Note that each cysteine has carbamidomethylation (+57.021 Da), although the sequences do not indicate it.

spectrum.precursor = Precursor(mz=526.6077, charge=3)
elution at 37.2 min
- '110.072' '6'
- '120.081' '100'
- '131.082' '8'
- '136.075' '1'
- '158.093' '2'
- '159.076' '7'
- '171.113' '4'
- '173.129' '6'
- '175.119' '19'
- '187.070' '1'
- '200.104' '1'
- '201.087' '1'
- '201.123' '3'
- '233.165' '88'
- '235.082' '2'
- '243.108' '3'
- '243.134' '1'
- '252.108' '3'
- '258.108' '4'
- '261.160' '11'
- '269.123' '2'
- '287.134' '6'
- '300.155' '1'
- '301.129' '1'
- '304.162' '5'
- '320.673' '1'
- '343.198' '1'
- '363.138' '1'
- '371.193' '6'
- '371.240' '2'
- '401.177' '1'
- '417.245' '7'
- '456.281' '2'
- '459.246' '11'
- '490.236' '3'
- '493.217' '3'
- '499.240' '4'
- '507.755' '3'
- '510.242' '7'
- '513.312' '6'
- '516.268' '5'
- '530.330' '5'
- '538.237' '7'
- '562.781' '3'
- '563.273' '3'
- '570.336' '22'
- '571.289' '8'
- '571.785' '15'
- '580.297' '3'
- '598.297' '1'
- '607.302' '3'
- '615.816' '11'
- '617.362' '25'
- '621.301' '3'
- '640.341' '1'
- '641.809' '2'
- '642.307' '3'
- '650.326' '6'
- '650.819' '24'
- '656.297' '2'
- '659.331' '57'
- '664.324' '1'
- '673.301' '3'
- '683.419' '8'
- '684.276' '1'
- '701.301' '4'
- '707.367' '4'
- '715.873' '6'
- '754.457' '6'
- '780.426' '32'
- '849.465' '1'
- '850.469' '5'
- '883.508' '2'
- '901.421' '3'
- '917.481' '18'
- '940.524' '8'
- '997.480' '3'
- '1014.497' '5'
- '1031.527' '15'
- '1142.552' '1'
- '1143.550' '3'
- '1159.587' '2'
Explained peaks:
immonium F 120.081
a2 233.165
y11^2 659.331
y6 780.426
y5 617.362
y11-17^2 650.819
y1 175.119
y7 917.481
y9-17^2 571.785
y8 1031.527
y10^2 615.816
y7^2 459.246
b2 261.160
y9-18^2 571.289
int. SA-28 131.082
y3 417.245
int. SA 159.076
int. IS-28 173.129
y2-17 287.134
immonium H 110.072
y12^2 715.873
y11-18^2 650.326
y4 530.330
y8^2 516.268
y2 304.162
y8-17 1014.497
y12-17^2 707.367
y9^2 580.297
int. NH 252.108
int. IS 201.123
int. QN 243.108
y8-17^2 507.755
y10-17^2 607.302
b10-18 1143.550
y9 1159.587
y1-17 158.093
int. AQ 200.104
int. SAQN 401.177
immonium Y 136.075
y9-17 1142.552
int. LE 243.134
int. HY 301.129
Likeliest peptide: FISAQNHYSLLER
Conf.: 0.99
Molecular formula: C71H108N20O21
Precursor mass error: +0.9 ppm
Share of listed intensity explained: 79%
Bonds covered: 12 of 12
From protein: Oxidoreductase (FRAAL0954, Q0RS45)
Location: 199-211
Measured neutral mass: 1576.801 Da

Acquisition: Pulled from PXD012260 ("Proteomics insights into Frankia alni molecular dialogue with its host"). The origin of the sample is Frankia alni ACN14a. Sample conditions: strain: ACN14a. Proteins were digested with trypsin. The instrument was Q Exactive.